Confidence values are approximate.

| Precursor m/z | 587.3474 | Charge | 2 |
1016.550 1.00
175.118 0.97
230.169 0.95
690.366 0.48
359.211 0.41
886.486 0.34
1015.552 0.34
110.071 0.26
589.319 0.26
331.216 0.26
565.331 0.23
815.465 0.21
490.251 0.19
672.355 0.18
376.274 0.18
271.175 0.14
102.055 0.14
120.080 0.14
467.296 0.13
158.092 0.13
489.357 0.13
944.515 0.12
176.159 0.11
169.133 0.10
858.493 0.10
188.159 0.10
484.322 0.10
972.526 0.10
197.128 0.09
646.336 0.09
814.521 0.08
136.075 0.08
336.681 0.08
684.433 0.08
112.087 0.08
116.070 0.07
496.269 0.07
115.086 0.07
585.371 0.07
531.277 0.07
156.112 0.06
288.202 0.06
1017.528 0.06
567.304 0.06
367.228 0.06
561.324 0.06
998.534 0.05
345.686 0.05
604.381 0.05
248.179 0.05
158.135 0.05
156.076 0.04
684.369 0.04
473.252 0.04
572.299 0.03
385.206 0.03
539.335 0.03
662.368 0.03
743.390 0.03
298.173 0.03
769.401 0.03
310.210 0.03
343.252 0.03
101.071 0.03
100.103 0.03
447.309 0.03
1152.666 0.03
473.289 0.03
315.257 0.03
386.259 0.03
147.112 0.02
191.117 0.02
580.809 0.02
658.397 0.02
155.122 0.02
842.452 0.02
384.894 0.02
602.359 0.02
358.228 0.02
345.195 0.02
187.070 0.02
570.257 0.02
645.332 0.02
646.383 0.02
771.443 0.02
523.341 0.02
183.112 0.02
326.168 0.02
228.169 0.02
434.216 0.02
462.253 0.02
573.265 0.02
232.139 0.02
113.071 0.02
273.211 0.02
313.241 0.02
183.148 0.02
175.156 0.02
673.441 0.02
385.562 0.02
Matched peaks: [(102.055, "E immonium"), (112.087, "R-NH3 immonium"), (158.092, "y1-NH3"), (175.118, "y1"), (230.169, "tag ion"), (271.175, "y2-NH3"), (288.202, "y2"), (298.173, "VTP internal"), (310.210, "PVI internal"), (331.216, "a1"), (359.211, "b1"), (462.253, "a2"), (467.296, "y4-NH3"), (484.322, "y4"), (490.251, "b2"), (561.324, "a3"), (585.371, "y5"), (589.319, "b3"), (662.368, "a4"), (672.355, "b4-H2O"), (684.433, "y6"), (690.366, "b4"), (769.401, "b5-H2O"), (858.493, "a6"), (886.486, "b6")]
Putative peptide: [TMT6plex]-EMVTPVIR
How sure: 98%
Modified residues: a TMT 6/10/11-plex tag on the N-terminus
Bonds covered: 6 of 7
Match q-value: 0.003
Neutral mass: 1172.680 Da
Residues the ladder does not order: P5-V6

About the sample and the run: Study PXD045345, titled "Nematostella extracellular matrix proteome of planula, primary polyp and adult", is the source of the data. This sample is of Nematostella vectensis origin. Sample details: material: decellularized mesoglea (extracellular matrix). The digestion used trypsin. Mass spectrometer used: Q Exactive.